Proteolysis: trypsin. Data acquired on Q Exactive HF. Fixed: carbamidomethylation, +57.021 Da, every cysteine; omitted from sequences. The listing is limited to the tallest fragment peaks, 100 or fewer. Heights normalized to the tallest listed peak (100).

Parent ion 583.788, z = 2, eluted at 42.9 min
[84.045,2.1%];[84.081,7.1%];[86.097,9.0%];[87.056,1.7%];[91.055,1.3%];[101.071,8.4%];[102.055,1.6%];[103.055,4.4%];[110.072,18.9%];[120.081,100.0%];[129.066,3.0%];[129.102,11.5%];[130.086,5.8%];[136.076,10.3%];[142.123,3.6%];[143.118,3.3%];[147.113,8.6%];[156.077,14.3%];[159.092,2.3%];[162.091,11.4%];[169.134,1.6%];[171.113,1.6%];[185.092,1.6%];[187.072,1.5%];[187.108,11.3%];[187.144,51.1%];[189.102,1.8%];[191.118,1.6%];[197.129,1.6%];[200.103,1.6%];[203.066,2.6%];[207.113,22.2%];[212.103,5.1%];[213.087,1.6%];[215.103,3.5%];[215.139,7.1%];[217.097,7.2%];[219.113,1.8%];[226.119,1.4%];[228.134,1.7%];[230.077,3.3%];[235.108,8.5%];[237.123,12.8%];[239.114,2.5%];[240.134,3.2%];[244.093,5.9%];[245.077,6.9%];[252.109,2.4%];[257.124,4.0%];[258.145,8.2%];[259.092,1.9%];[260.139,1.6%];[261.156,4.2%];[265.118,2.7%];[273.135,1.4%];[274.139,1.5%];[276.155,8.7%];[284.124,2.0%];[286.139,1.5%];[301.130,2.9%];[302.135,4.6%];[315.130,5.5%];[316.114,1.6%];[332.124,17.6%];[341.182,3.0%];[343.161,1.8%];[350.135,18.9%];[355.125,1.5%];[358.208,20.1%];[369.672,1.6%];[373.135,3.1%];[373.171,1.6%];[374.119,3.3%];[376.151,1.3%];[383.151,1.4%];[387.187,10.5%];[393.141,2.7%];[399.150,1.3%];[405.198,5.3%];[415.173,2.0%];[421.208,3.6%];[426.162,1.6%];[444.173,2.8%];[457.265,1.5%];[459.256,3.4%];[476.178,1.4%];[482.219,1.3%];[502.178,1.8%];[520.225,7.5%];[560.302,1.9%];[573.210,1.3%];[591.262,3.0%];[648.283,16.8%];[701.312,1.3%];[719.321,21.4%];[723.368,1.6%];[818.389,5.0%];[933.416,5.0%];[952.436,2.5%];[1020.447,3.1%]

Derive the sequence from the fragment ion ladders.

The 2+ precursor at m/z 583.788 corresponds to a neutral mass of 1165.561 Da.

Reading from the C-terminal end, the y series starts at water plus a proton (19.018):
y1 147.113: +128.095 = K
y2 261.156: +114.043 = N
y3 358.208: +97.052 = P
y4 459.256: +101.048 = T
y5 560.302: +101.046 = T
y6 723.368: +163.066 = Y
y8 952.436: +229.068 = a gap (could be D + N, in either order)
Mass difference, last y ion to MH+: 214.13 = a gap (could be L/I + T, in either order)

These steps get as far as [214.13][229.068]YTTPNK, leaving the gaps open.

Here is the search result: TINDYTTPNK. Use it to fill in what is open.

- TI: calculated 214.132, observed 214.13
- ND: calculated 229.070, observed 229.068
The whole peptide comes to 1165.562 Da, against 1165.561 measured.

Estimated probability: 0.99
Labelled peaks: 84.081 K-NH3 immonium | 86.097 L/I immonium | 87.056 N immonium | 129.102 y1-H2O | 130.086 y1-NH3 | 136.076 Y immonium | 147.113 y1 | 187.144 a2 | 197.129 b2-H2O | 215.139 b2 | 261.156 y2 | 341.182 y3-NH3 | 343.161 int. IND | 358.208 y3 | 393.141 int. NDY | 459.256 y4 | 560.302 y5 | 723.368 y6 | 952.436 y8
Likely also present: FSDVAGADEEK (2+), giving 235.108 b2 | 276.155 y2 | 350.135 b3 | 405.198 y3 | 520.225 y4 | 591.262 y5 | 648.283 y6 | 719.321 y7 | 818.389 y8 | 933.416 y9 | 1020.447 y10